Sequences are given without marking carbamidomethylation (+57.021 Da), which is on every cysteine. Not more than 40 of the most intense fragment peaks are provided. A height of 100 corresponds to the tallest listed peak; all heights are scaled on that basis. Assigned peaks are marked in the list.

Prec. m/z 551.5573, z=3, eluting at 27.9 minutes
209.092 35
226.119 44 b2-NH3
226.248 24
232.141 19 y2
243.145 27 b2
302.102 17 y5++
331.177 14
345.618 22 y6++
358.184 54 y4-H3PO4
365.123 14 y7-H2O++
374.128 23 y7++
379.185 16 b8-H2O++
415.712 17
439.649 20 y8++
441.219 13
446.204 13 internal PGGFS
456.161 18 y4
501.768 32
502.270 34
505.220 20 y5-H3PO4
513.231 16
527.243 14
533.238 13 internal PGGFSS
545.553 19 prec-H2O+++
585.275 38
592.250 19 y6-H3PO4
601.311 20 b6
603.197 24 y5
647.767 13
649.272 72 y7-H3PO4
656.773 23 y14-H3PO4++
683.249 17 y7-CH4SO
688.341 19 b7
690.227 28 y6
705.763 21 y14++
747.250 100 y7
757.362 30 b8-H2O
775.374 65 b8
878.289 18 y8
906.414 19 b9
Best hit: NKPGGFSSMGSM(+15.99)GS(+79.97)GR
Conf.: confident
Mods: oxidation on M12 and phosphorylation on S14; Chemical formula: C62H102N21O26PS2; Monoisotopic mass: 1651.6484 Da; Precursor mass error: +1.0 ppm; Explained intensity: 77%; Bond coverage: 9 of 15; Precursor neutral mass: 1651.650 Da

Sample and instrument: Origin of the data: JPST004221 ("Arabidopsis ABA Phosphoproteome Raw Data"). Organism of origin: Arabidopsis thaliana. Protease used: trypsin. Setup: Q Exactive, HCD.